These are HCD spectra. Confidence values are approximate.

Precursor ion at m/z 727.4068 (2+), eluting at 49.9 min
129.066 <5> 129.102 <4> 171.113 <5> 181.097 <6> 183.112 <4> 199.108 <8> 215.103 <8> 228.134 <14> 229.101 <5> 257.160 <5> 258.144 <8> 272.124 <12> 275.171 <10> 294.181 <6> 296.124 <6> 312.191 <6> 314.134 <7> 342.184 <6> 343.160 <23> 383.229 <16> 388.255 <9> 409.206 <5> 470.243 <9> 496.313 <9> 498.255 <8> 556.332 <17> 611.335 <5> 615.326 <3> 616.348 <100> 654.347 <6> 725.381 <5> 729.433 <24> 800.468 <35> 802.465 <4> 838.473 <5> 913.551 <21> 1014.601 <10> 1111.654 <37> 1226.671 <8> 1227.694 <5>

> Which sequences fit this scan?
AGVDPTLAIPMIQK
Est. probability: 0.99
Could also be: n/a

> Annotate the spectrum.
275.17 is y2+, 388.26 is y3+, 616.35 is y5+, 729.43 is y6+, 800.47 is y7+, 913.55 is y8+, 1014.60 is y9+, 1111.65 is y10+, 556.33 is y10++, 1226.67 is y11+, 129.07 is b2+, 228.13 is b3+, 343.16 is b4+, 654.35 is b7+, 725.38 is b8+, 838.47 is b9+, 129.10 is y1-H2O+, 257.16 is y2-H2O+, 258.14 is y2-NH3+, 171.11 is int PT-CO, 181.10 is int PT-H2O, 199.11 is int PT, 215.10 is int VD, 229.10 is int PM, 272.12 is int GVD, 294.18 is int PTL-H2O, 296.12 is int DPT-H2O, 312.19 is int PTL, 314.13 is int DPT, 342.18 is int IPM, 383.23 is int PTLA, 470.24 is int PMIQ, 496.31 is int PTLAI

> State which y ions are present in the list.
y2, y3, y5, y6, y7, y8, y9, y10 and y11.